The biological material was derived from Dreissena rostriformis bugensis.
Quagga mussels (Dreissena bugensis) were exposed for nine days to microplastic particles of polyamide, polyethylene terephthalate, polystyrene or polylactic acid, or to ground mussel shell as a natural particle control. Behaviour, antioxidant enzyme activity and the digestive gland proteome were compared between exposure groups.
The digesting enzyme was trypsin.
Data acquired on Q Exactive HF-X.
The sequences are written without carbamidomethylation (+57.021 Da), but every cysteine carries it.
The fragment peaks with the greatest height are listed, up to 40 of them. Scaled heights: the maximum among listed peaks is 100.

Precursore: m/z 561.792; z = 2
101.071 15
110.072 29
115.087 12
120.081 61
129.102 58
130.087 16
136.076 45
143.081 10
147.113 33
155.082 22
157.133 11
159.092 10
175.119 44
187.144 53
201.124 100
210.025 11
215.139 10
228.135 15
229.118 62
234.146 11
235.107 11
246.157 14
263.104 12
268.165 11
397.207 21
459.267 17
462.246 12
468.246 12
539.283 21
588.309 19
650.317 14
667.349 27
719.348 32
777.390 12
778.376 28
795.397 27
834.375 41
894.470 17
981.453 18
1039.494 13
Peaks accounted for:
101.071  immonium Q
115.087  internal AA-CO
129.102  y1-H2O
130.087  y1-NH3
136.076  immonium Y
143.081  internal AA
147.113  y1
201.124  a2
228.135  internal VQ
229.118  b2
397.207  y3
468.246  y4
539.283  y5
650.317  y6-NH3
777.390  y7-H2O
778.376  y7-NH3
795.397  y7
894.470  y8
Match: DLVQQAASYK
Conf.: 99%
Modifications: none; Calculated monoisotopic mass: 1121.5717 Da; Bond coverage: 6 of 9; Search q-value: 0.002; Protein: Ribosomal protein eL8/eL30/eS12/Gadd45 domain-containing protein (DPMN_032528, A0A9D4M3X6); Protein positions: 23-32; Precursor neutral mass: 1121.569 Da; Specificity: one end was not made by the enzyme; Stretches of unproven order: D1-L2, S8-Y9